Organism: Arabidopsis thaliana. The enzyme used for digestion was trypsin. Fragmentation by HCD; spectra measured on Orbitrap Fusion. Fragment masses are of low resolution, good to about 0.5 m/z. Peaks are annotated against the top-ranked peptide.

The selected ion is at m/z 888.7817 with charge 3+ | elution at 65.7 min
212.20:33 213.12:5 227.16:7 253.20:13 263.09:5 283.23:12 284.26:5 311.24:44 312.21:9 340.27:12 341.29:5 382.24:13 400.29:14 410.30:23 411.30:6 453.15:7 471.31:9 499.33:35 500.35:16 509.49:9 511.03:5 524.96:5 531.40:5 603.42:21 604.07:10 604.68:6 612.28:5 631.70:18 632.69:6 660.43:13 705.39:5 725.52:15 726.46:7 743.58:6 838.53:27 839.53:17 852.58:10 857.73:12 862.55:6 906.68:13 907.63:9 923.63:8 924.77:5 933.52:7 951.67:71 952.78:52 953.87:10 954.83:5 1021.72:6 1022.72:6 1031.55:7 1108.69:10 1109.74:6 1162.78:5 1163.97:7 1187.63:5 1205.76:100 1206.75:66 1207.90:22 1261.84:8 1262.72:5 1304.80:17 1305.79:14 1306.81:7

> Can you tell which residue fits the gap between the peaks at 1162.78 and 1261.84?
Observed 99.06, residue mass 99.07, matched to valine (V).

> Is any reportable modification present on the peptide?
No modification to report.

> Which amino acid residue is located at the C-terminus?
Arginine, written R.

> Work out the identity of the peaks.
531.40: y4; 660.43: y5 +E; 906.68: y7 +MD; 1021.72: y8 +D; 1108.69: y9 +S; 1205.76: y10 +P; 603.42: y10^2; 1304.80: y11 +V; 857.73: y15^2; 253.20: b2 +HD; 400.29: b3 +F; 499.33: b4 +V; 725.52: b6 +PE; 838.53: b7 +L; 951.67: b8 +I; 524.96: b9^2 +P; 1162.78: b10 +N; 1261.84: b11 +V; 631.70: b11^2; 1187.63: y10-18; 382.24: b3-18; 933.52: b8-18; 923.63: a8; 500.35: b4+i; 726.46: b6+i; 839.53: b7+i; 907.63: y7+i; 952.78: b8+i; 1109.74: y9+i; 1262.72: b11+i; 1305.79: y11+i

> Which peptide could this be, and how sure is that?
HDFVPELIPNVVVPSDMDELKDR, 0.99

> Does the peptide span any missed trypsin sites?
1, on the C-terminal side of K21.